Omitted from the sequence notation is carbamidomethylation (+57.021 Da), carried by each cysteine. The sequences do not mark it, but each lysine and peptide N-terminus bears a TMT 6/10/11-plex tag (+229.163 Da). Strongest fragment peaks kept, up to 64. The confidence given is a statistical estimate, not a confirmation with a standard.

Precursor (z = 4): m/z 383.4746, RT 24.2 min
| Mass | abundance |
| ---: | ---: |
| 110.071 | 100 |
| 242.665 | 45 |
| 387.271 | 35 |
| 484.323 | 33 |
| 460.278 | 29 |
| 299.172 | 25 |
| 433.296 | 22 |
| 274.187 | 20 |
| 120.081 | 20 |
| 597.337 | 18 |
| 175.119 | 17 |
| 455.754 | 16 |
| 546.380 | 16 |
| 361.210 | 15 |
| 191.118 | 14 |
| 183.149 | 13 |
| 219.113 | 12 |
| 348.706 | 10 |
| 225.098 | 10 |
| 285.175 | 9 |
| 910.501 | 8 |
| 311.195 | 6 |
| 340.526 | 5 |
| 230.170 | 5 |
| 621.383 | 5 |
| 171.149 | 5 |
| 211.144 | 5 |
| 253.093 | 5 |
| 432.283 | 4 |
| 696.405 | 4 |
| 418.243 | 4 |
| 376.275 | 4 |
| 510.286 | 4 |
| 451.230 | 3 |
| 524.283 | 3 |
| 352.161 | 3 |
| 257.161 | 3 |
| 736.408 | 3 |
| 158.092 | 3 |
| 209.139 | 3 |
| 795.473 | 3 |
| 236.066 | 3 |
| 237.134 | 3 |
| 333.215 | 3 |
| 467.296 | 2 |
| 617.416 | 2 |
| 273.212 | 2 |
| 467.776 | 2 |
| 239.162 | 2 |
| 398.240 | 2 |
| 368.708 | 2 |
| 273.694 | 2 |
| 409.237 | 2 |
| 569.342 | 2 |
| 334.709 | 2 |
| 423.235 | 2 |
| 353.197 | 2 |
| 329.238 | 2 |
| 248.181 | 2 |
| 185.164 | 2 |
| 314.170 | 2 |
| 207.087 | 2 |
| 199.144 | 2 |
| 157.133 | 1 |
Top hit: MVHVVDHPLVR
Reliability: 0.99
Monoisotopic mass: 1529.8703 Da
Precursor error: -0.7 ppm
Share of listed intensity explained: 79%
Backbone bonds with an ion: 10 of 10
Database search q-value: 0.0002
Neutral mass: 1529.869 Da
Fragment annotation:
- Imm-H, 110.071
- y1-NH3, 158.092
- int VV-CO, 171.149
- y1, 175.119
- int PL-CO, 183.149
- int VV, 199.144
- int VH-CO, 209.139
- int PL, 211.144
- int DH-CO, 225.098
- intact tag, 230.170
- int VH, 237.134
- y4++, 242.665
- int DH, 253.093
- y2-NH3, 257.161
- y2, 274.187
- b3++, 299.172
- y5++, 311.195
- int VVD, 314.170
- a1, 333.215
- b4++, 348.706
- int VDH, 352.161
- b1, 361.210
- y6++, 368.708
- y3, 387.271
- b5++, 398.240
- y7-H2O++, 409.237
- y7++, 418.243
- a2, 432.283
- int HVVD, 451.230
- b6++, 455.754
- b2, 460.278
- y4-NH3, 467.296
- y8++, 467.776
- y4, 484.323
- b7++, 524.283
- a3, 569.342
- b3, 597.337
- y5, 621.383
- b4, 696.405
- y6, 736.408
- b5, 795.473
- b6, 910.501

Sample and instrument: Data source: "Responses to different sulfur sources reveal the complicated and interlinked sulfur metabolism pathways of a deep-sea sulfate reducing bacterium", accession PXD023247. Organism(s): Oceanidesulfovibrio marinus. The peptides come from proteins digested with trypsin. Instrument: Q Exactive Plus; fragmentation: HCD.